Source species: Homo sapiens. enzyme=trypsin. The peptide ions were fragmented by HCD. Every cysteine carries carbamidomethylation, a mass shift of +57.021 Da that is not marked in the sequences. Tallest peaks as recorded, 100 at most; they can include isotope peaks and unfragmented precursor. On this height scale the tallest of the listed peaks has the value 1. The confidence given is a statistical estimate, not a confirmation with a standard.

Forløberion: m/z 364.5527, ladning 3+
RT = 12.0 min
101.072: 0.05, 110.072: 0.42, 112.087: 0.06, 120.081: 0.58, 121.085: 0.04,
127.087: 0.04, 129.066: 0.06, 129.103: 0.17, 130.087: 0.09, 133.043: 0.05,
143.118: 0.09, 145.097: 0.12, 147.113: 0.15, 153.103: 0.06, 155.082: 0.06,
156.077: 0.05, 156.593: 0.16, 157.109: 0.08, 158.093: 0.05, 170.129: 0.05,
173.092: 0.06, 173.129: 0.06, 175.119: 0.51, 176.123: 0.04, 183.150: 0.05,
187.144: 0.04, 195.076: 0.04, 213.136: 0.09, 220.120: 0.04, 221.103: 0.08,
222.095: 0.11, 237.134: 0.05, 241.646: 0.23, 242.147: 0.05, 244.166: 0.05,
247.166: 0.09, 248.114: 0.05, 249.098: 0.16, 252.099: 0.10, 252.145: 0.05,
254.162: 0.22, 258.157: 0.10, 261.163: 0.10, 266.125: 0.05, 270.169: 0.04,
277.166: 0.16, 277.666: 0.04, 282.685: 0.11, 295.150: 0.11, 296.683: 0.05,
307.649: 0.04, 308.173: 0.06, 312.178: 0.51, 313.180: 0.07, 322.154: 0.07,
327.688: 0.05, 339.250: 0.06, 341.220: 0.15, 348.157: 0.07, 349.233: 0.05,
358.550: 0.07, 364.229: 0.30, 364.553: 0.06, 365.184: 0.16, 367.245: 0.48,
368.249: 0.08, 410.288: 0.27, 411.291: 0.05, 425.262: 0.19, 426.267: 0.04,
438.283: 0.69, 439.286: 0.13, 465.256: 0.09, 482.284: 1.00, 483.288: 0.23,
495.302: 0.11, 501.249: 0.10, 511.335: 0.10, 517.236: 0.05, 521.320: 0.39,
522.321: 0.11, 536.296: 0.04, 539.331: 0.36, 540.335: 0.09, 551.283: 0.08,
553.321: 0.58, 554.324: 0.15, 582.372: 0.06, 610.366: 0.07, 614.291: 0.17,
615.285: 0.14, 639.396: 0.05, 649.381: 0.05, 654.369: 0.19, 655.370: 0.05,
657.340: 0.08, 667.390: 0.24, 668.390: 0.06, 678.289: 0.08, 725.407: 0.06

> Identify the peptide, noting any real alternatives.
RPIATAGLHR [confident, 99%]

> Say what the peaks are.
{"101.072": "internal AG-CO", "110.072": "H immonium", "112.087": "R-NH3 immonium", "129.066": "internal AG", "145.097": "internal AT-CO", "155.082": "internal AT-H2O", "156.593": "y2++", "157.109": "y1-H2O", "158.093": "y1-NH3", "173.092": "internal AT", "175.119": "y1", "176.123": "y1 isotope", "213.136": "y3++", "237.134": "b2-NH3", "241.646": "y4++", "242.147": "y4++ isotope", "254.162": "b2", "261.163": "b5-H2O++", "270.169": "b5++", "277.166": "y5++", "277.666": "y5++ isotope", "295.150": "y2-NH3", "296.683": "b6-H2O++", "308.173": "internal GLH", "312.178": "y2", "313.180": "y2 isotope", "327.688": "y6++", "339.250": "a3", "349.233": "b3-H2O", "358.550": "precursor-H2O+++", "364.553": "precursor+++", "367.245": "b3", "368.249": "b3 isotope", "410.288": "a4", "411.291": "a4 isotope", "425.262": "y3", "426.267": "y3 isotope", "438.283": "b4", "439.286": "b4 isotope", "465.256": "y4-NH3", "482.284": "y4", "483.288": "y4 isotope", "511.335": "a5", "521.320": "b5-H2O", "522.321": "b5-H2O isotope", "536.296": "y5-NH3", "539.331": "b5", "540.335": "b5 isotope", "553.321": "y5", "554.324": "y5 isotope", "582.372": "a6", "610.366": "b6", "639.396": "a7", "649.381": "b7-H2O", "654.369": "y6", "655.370": "y6 isotope", "667.390": "b7", "668.390": "b7 isotope", "725.407": "y7"}

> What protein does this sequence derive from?
NADH dehydrogenase [ubiquinone] 1 subunit C2 (NDUFC2, O95298), residues 50 to 59; number of other genes with the same peptide: 1.